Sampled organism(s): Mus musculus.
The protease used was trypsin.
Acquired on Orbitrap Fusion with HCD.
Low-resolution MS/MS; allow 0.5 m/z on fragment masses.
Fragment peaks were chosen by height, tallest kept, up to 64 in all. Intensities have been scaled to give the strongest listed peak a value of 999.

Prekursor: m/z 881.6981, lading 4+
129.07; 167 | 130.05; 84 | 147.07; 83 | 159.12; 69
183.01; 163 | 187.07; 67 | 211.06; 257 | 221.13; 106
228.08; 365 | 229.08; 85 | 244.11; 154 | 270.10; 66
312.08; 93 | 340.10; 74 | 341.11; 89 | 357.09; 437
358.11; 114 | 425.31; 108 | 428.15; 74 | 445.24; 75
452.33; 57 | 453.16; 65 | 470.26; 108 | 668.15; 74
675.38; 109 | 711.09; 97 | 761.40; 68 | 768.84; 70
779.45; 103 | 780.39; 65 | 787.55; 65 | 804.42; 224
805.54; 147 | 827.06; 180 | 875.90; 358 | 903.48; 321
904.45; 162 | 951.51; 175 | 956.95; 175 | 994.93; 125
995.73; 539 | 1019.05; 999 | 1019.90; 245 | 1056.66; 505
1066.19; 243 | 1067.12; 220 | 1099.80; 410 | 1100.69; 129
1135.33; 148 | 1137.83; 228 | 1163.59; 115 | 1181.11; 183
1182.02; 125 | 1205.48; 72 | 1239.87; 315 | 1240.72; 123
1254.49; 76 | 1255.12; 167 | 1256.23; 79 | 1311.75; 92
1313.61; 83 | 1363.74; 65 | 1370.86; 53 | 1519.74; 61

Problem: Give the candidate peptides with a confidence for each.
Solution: LNELADQDFPLHPRENDQLDFIVETEGLKK
Assignment confidence: firm, 99%

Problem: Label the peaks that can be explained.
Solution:
- y1-H2O, 129.07
- y1, 147.07
- b2-NH3, 211.06
- b2, 228.08
- b3-NH3, 340.10
- b3, 357.09
- b3 M+1, 358.11
- y4-NH3, 428.15
- y4, 445.24
- b4-NH3, 453.16
- b4, 470.26
- y6, 675.38
- y18^3, 711.09
- y7, 804.42
- y7 M+1, 805.54
- y21^3, 827.06
- y22^3, 875.90
- y8, 903.48
- y8 M+1, 904.45
- y24^3, 956.95
- y26^3, 1019.05
- y27^3, 1056.66
- y18^2, 1066.19
- y28^3, 1099.80
- y29^3, 1137.83
- y10, 1163.59
- b20^2, 1181.11
- y21^2, 1239.87
- b21^2, 1254.49
- y22^2, 1313.61
- y23^2, 1370.86
- y13, 1519.74

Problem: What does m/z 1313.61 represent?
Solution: m/z 1313.61 is labelled y22^2, which refers to the last 22 residues (FPLHPRENDQLDFIVETEGLKK), charge 2+.